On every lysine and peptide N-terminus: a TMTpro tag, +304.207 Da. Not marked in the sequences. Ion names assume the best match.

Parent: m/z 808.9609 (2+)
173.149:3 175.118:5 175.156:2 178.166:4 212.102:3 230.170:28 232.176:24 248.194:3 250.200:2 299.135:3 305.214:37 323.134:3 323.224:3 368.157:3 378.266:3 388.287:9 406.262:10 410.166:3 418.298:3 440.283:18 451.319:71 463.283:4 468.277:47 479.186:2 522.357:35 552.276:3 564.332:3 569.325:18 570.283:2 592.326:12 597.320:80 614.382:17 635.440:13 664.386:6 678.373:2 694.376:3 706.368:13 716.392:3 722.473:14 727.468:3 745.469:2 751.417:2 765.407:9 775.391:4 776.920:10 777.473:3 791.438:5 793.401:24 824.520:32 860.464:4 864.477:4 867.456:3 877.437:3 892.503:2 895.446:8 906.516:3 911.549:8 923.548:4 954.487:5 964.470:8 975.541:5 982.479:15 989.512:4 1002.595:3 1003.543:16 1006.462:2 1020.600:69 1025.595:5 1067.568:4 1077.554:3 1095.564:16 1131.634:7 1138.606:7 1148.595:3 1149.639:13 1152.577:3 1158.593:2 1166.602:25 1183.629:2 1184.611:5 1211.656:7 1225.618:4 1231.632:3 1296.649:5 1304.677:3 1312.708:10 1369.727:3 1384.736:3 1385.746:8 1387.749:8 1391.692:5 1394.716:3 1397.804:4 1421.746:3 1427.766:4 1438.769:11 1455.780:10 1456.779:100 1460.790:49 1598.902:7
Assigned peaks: 451.319 is y1 +K | 522.357 is y2 +A | 635.440 is y3 +L | 722.473 is y4 +S | 923.548 is y6 +NS | 1020.600 is y7 +P | 1149.639 is y8 +E | 468.277 is b1 +Y | 597.320 is b2 +E | 694.376 is b3 +P | 895.446 is b5 +NS | 982.479 is b6 +S | 1095.564 is b7 +L | 1166.602 is b8 +A | 906.516 is y6-NH3 | 1002.595 is y7-H2O | 1131.634 is y8-H2O | 877.437 is b5-H2O | 964.470 is b6-H2O | 1077.554 is b7-H2O | 1148.595 is b8-H2O | 440.283 is a1 | 569.325 is a2 | 867.456 is a5 | 954.487 is a6 | 1067.568 is a7 | 1138.606 is a8 | 212.102 is internal PN | 299.135 is internal PNS | 305.214 is intact tag
Call: YEPNSSLAK (99%)
PTMs: only the fixed ones | Molecular formula: C60[13C]14H119N13[15N]4O22 | Theoretical neutral mass: 1615.9067 Da | Cleavages seen: 7 of 8 | Observed mass: 1615.907 Da | Residues whose order the peaks leave open: N4-S5

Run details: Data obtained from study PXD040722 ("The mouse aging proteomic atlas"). Material from Mus musculus was analysed. Recorded for this sample: strain: C57BL/6J; genotype: wild type; mixed in run: ages 6, 15, 24 and 30 months. Enzyme used for proteolysis: trypsin. What were the spectra measured on? Orbitrap Fusion Lumos.